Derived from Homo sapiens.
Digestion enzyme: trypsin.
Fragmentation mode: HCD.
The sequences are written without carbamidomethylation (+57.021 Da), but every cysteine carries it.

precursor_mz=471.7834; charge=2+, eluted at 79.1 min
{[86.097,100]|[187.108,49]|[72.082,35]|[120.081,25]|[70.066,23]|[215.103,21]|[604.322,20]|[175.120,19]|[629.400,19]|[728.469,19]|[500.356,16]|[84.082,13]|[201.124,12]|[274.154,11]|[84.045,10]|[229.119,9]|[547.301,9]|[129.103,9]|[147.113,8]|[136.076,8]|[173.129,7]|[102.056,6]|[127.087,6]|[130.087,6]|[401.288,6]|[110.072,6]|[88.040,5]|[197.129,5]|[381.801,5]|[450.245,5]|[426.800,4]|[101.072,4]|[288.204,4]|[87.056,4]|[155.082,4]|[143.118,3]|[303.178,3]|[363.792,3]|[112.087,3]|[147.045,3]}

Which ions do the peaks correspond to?
175.120 [y1 +R]; 288.204 [y2 +L]; 401.288 [y3 +L]; 500.356 [y4 +V]; 629.400 [y5 +E]; 728.469 [y6 +V]; 215.103 [b2 +DV]; 88.040 [a1]; 187.108 [a2]; 201.124 [int VE-CO]; 229.119 [int VE]; 72.082 [immonium V]; 84.045 [immonium E-H2O]; 86.097 [immonium L/I]; 102.056 [immonium E]; 112.087 [immonium R-NH3]

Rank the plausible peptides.
DVVEVLLR
Certainty: 99%
Other possibilities: n/a

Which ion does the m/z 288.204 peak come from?
Ion y2 is the peak at m/z 288.204: the last 2 residues (LR), charge 1+.

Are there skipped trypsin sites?
None.

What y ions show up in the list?
y1, y2, y3, y4, y5 and y6.

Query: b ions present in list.
b2.